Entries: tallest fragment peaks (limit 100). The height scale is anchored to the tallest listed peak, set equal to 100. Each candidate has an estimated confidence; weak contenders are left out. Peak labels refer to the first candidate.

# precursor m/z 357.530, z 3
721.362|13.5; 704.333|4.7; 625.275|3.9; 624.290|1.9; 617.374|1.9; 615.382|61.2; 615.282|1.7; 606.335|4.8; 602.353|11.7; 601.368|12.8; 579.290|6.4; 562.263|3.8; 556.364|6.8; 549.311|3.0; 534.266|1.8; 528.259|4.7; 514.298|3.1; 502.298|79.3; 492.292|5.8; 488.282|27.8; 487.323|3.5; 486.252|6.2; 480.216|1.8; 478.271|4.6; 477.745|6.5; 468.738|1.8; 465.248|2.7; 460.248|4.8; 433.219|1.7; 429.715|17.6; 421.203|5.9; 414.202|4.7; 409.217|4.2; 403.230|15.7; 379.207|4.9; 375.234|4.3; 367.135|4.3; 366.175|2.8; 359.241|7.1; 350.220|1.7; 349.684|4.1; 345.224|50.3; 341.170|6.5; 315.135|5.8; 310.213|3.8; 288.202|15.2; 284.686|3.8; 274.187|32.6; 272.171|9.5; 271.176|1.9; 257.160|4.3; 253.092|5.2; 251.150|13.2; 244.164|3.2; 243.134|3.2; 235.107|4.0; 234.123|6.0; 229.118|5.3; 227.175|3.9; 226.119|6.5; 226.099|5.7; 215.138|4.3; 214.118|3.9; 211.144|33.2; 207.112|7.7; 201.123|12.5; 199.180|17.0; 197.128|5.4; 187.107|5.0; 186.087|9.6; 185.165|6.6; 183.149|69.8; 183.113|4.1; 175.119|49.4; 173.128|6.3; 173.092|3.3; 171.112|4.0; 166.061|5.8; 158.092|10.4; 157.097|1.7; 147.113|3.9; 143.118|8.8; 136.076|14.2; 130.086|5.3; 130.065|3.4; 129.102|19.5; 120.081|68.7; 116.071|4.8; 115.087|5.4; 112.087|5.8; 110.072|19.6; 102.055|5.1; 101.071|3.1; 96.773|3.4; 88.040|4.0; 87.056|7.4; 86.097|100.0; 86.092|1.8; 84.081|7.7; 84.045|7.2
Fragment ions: y1+ 175.119, y2+ 288.202, y3+ 345.224, y4+ 492.292, y6+ 721.362, b2+ 251.150, b3+ 350.220, b5+ 579.290, y1-NH3+ 158.092, y2-NH3+ 271.176, y6-NH3+ 704.333, b5-NH3+ 562.263, imm(L/I) 86.097, imm(N) 87.056, imm(D) 88.040, imm(H) 110.072, imm(R-NH3) 112.087, imm(F) 120.081
Suggested sequence: HLVNDFGLR
Certainty: 98%
PTMs: none
Calculated mass: 1069.5669 Da
Share of listed intensity explained: 34%
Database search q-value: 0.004
Observed mass: 1069.568 Da

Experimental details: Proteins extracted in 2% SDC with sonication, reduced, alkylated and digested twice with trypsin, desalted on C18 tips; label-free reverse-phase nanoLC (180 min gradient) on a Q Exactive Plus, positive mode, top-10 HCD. Conditions of this sample: organism: Synechococcus; treatment: cyanophage infection. enzyme=trypsin. The peptide ions were fragmented by HCD.